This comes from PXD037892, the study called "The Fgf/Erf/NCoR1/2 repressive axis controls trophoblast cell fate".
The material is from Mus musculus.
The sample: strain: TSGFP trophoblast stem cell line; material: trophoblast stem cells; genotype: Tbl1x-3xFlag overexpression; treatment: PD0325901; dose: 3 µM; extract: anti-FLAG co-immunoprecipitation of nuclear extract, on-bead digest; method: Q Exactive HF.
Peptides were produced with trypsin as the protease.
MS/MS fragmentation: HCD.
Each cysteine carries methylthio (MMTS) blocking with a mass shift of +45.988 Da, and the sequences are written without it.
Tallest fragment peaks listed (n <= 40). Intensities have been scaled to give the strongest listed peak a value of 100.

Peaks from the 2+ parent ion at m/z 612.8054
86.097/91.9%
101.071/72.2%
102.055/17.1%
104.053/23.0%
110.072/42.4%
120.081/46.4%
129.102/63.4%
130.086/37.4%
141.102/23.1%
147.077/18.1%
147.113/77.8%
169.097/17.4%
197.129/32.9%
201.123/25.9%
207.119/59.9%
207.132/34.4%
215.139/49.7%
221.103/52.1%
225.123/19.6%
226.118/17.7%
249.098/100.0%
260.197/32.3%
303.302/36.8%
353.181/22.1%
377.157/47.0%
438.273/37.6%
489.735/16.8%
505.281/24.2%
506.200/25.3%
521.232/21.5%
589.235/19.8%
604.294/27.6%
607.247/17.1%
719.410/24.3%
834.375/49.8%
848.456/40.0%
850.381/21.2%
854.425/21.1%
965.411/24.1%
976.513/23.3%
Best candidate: (-17.03)-QHQETINMLK 0.99
Source protein: Centromere-associated protein E (Cenpe, Q6RT24)
Protein's organism: Mus musculus
Observed mass: 1223.596 Da
Residues the ladder does not order: Q1-H2
Assigned peaks:
- 86.10: immonium L/I
- 101.07: immonium Q
- 102.06: immonium E
- 104.05: immonium M
- 110.07: immonium H
- 129.10: y1-H2O
- 130.09: y1-NH3
- 147.11: y1
- 197.13: internal TI-H2O
- 215.14: internal TI
- 221.10: a2
- 249.10: b2
- 260.20: y2
- 377.16: b3
- 505.28: y4
- 506.20: b4
- 589.24: b5-H2O
- 604.29: p-NH3(2+)
- 607.25: b5
- 719.41: y6
- 834.38: b7
- 848.46: y7
- 965.41: b8
- 976.51: y8